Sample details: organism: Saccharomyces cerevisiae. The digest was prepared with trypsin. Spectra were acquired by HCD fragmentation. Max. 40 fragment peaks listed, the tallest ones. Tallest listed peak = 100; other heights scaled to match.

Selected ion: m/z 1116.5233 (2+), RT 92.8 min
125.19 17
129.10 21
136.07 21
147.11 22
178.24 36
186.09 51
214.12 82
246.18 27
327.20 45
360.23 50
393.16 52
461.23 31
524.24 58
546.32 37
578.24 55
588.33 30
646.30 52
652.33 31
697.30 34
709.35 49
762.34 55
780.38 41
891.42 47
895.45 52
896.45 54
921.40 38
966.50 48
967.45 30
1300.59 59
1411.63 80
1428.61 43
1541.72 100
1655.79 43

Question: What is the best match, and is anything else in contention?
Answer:
* GQMNFILQNYDQAGKDFDK (prob. 0.99)

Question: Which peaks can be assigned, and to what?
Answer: 129.10 -> y1-H2O, 136.07 -> imm Y, 147.11 -> y1, 186.09 -> b2, 524.24 -> y4, 578.24 -> b5, 652.33 -> y5, 709.35 -> y6, 780.38 -> y7, 891.42 -> y8-NH3, 1300.59 -> y11, 1411.63 -> y12-NH3, 1428.61 -> y12, 1541.72 -> y13